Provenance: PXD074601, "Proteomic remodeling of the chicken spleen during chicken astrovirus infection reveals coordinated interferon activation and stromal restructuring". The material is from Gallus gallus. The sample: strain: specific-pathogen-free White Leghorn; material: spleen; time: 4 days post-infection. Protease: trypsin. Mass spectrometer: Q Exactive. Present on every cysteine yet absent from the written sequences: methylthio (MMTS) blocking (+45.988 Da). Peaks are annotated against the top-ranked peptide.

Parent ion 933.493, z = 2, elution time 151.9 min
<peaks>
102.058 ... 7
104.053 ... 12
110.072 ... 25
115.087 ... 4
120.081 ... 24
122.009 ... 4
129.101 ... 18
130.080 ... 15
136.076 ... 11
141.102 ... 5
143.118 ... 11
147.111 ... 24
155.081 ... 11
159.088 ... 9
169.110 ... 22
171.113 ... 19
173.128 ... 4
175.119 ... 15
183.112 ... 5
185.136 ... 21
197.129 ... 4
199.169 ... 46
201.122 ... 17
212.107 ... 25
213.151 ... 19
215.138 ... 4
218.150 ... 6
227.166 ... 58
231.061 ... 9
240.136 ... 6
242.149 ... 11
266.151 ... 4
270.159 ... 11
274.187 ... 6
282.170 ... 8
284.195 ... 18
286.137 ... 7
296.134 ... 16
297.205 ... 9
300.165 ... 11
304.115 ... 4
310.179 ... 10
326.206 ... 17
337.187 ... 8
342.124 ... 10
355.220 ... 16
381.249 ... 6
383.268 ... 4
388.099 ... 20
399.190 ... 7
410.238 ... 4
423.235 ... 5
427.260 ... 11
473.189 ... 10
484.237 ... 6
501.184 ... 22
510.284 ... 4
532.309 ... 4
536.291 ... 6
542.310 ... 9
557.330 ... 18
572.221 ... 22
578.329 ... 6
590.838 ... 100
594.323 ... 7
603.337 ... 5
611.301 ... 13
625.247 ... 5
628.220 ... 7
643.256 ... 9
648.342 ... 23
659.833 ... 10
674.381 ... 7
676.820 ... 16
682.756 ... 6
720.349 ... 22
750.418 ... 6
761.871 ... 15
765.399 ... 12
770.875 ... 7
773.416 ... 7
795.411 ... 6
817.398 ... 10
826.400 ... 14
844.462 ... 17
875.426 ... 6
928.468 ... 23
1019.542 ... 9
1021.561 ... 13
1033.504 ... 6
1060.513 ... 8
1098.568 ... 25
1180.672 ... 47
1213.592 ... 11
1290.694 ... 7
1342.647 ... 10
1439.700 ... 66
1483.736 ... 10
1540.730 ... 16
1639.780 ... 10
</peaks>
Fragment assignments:
- imm. F, 120.081
- imm. Y, 136.076
- y(1), 175.119
- y(3), 423.235
- y(12)++, 720.349
- y(13)-H2O++, 761.871
- y(6), 765.399
- y(13)++, 770.875
- y(7), 928.468
- y(9), 1098.568
- y(10), 1213.592
- y(11), 1342.647
- y(12), 1439.700
- y(13), 1540.730
- y(14), 1639.780
Assignment: IIVTPEDGIYGWVFTR (confident)
Formula: C89H132N20O24
Explained intensity: 20%
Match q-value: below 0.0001
Order not shown by the fragments: G8-I9, G11-V13, F14-T15